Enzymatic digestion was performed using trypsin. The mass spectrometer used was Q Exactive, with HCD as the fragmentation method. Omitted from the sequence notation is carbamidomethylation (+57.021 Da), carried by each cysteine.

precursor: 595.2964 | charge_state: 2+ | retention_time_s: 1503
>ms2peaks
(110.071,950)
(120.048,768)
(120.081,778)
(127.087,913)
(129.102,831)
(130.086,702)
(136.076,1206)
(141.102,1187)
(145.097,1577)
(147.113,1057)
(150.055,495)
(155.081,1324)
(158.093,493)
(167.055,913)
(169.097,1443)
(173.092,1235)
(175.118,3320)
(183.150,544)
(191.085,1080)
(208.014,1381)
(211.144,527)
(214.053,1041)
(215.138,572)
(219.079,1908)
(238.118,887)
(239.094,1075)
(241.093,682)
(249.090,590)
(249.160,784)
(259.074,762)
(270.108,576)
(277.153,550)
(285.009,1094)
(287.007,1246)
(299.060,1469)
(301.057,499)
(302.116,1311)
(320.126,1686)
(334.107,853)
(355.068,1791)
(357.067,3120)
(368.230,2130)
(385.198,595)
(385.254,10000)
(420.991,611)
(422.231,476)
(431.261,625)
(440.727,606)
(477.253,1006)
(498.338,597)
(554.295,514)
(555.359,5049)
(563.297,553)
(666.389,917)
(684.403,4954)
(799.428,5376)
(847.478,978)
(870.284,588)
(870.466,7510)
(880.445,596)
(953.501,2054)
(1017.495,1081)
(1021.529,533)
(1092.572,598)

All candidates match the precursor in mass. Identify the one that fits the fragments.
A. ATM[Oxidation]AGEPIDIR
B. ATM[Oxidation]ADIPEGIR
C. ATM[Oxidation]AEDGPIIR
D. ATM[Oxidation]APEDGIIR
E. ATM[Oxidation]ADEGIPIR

Option E. The b and y ion matches total 6 for A, 7 for B, 8 for C, 6 for D and 10 for E.

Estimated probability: 99%
Peak annotations: 145.097 a2; 155.081 b2-H2O; 158.093 y1-NH3; 173.092 b2; 175.118 y1; 183.150 internal IP-CO; 191.085 internal M[Oxidation]A-CO; 211.144 internal IP; 219.079 internal M[Oxidation]A; 249.090 internal TM[Oxidation]; 302.116 b3-H2O; 320.126 b3; 334.107 internal M[Oxidation]AD; 368.230 y3-NH3; 385.254 y3; 498.338 y4; 555.359 y5; 563.297 prec-CH4SO 2+; 666.389 y6-H2O; 684.403 y6; 799.428 y7; 870.466 y8; 953.501 y9-CH4SO; 1017.495 y9